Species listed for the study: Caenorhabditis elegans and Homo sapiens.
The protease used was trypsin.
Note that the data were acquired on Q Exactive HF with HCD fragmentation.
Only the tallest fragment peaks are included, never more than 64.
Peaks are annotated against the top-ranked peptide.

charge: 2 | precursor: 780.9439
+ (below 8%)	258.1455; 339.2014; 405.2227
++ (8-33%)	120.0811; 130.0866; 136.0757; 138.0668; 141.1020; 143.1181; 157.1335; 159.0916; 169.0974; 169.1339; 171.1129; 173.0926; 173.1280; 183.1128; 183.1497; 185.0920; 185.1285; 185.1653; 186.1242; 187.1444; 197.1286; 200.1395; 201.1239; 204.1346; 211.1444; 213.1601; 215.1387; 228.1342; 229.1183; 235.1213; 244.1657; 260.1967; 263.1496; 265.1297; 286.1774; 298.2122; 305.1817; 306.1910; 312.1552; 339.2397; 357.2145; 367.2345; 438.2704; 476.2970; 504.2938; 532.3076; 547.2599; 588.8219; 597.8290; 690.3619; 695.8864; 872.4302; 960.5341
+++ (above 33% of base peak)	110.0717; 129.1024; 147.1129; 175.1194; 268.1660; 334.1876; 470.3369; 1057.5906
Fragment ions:
imm H	110.0717
y10	1057.5906
PVH internal	334.1876
y1	147.1129
b3	268.1660
y1-H2O	129.1024
a2	143.1181
y11++	597.8290
y2	204.1346
y1-NH3	130.0866
y13++	695.8864
y3	305.1817
b2	171.1129
y11-H2O++	588.8219
b4	367.2345
b5	504.2938
y9	960.5341
a5	476.2970
a4	339.2397
y5	532.3076
y2-H2O	186.1242
Peptide: AVPVHPSDILNLTGK
Confidence in the match: high
Alternatives: none
Modified residues: none; Elemental formula: C70H117N19O21; Theoretical neutral mass: 1559.8671 Da; Matched intensity: 47%; Bonds covered: 9 of 14; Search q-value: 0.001; Source protein: BgtE (CELE_Y54G9A.5, Q9XWG8); Protein positions: 163-177; Observed mass: 1559.873 Da